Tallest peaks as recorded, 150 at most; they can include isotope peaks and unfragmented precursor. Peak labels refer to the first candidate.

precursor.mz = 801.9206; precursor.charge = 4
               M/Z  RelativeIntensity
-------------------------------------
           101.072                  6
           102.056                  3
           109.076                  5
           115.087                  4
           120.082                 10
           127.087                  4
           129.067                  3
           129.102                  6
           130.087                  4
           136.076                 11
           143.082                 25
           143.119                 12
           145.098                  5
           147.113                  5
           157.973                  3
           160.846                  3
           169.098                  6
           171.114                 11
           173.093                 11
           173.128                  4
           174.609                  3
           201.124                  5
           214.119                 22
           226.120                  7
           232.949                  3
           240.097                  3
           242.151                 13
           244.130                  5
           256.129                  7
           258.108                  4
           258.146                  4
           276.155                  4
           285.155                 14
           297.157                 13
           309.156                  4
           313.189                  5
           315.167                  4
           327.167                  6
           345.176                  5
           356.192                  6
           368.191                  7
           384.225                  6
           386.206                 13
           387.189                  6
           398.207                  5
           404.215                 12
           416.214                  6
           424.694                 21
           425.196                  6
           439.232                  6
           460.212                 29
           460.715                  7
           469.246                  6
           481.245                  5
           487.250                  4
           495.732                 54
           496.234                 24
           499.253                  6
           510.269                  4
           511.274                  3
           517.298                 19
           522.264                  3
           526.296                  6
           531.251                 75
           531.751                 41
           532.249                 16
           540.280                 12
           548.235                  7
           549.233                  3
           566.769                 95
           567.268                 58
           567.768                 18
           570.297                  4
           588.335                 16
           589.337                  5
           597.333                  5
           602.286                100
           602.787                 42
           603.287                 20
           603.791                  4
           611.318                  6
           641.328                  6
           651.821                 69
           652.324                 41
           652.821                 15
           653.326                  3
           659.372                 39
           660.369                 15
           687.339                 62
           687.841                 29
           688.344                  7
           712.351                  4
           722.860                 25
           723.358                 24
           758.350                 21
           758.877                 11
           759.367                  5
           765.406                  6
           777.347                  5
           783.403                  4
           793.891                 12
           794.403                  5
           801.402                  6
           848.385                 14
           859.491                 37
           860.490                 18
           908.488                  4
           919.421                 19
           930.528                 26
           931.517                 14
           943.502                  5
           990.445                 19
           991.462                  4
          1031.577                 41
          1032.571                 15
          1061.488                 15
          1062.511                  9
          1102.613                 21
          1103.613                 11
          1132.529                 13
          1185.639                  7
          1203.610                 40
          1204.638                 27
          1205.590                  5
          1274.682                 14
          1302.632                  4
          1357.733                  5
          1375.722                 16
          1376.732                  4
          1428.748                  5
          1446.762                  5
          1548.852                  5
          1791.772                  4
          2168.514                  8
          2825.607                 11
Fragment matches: 147.113 [y(1) +K] | 276.155 [y(2) +E] | 404.215 [y(3) +Q] | 517.298 [y(4) +L] | 588.335 [y(5) +A] | 659.372 [y(6) +A] | 859.491 [y(8) +TV] | 930.528 [y(9) +A] | 1031.577 [y(10) +T] | 1102.613 [y(11) +A] | 1274.682 [y(13) +AT] | 1375.722 [y(14) +T] | 1446.762 [y(15) +A] | 548.235 [b(5)] | 777.347 [b(7) +TQ] | 848.385 [b(8) +A] | 919.421 [b(9) +A] | 990.445 [b(10) +A] | 1061.488 [b(11) +A] | 1132.529 [b(12) +A] | 1302.632 [b(14) +AV] | 129.102 [y(1)-18] | 130.087 [y(1)-17] | 386.206 [y(3)-18] | 387.189 [y(3)-17] | 1185.639 [y(12)-18] | 1357.733 [y(14)-18] | 1428.748 [y(15)-18] | 765.406 [y(16)-18^2] | 943.502 [y(21)-17^2] | 258.146 [a(3)] | 214.119 [internal-AAA] | 226.120 [internal-AAT-18] | 242.151 [internal-AAV] | 244.130 [internal-AAT] | 285.155 [internal-AAAA] | 313.189 [internal-ALQ] | 315.167 [internal-AAAT] | 345.176 [internal-ATAT] | 384.225 [internal-AALQ] | 101.072 [imm Q] | 102.056 [imm E] | 120.082 [imm F] | 549.233 [b(5) M+1] | 589.337 [y(5) M+1] | 660.369 [y(6) M+1] | 860.490 [y(8) M+1] | 1032.571 [y(10) M+1] | 1103.613 [y(11) M+1] | 1376.732 [y(14) M+1]
Likeliest peptide: PSTDFTQAAAAAAVAAAAATATATATATVAALQEK (prob. 0.99)
Modifications: none; Calculated mass: 3203.6310 Da; Precursor mass error: +7.0 ppm; Matched intensity: 31%; Bonds covered: 21 of 34; Residues whose order the peaks leave open: P1-F5, T6-Q7, A13-V14, A15-T20, A23-T24, T28-V29

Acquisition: The material is from Homo sapiens. The sample: material: cell line; strain: IGROV1. Enzyme: trypsin. Which fragmentation method? HCD.